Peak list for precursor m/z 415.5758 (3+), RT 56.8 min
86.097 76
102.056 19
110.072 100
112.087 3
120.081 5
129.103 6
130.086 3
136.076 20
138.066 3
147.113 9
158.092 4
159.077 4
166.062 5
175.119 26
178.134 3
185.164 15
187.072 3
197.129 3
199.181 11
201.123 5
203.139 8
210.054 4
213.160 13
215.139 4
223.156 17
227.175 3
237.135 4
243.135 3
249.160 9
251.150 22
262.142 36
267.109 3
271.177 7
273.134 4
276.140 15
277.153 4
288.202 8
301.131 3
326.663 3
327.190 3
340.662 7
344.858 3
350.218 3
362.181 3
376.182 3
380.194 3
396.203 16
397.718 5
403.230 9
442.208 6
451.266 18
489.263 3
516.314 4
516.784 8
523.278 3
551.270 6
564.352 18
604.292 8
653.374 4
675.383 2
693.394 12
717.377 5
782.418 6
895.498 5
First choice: IVHLEHIVER
Confidence in the match: high, 99%
Alternatives: none close
PTMs: none; Molecular formula: C56H93N17O15; Monoisotopic mass: 1243.7037 Da; Precursor mass error: +1.5 ppm; Share of listed intensity explained: 49%; Source protein: ABC transporter domain-containing protein (pmp-4, O45730); Neutral mass: 1243.706 Da; Residues the ladder does not order: I1-V2, V8-E9
Peak annotations: 86.097 is immonium L/I; 102.056 is immonium E; 110.072 is immonium H; 112.087 is immonium R-17; 158.092 is y1-17; 175.119 is y1; 185.164 is a2; 213.160 is b2; 215.139 is int. LE-28; 237.135 is int. VH; 243.135 is int. LE; 267.109 is int. EH; 327.190 is y5^2; 344.858 is y8^3; 350.218 is b3; 362.181 is int. HLE-18; 380.194 is int. HLE; 403.230 is y3; 516.314 is y4; 516.784 is y8^2; 653.374 is y5; 782.418 is y6; 895.498 is y7
Likely co-fragmented peptide: HLYHELYLR [z=3] - 251.150 is b2; 288.202 is y2; 451.266 is y3; 551.270 is b4; 564.352 is y4; 693.394 is y5

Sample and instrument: The study's record names Caenorhabditis elegans and Homo sapiens. Digestion of the proteins employed trypsin. Measured on Q Exactive HF (HCD).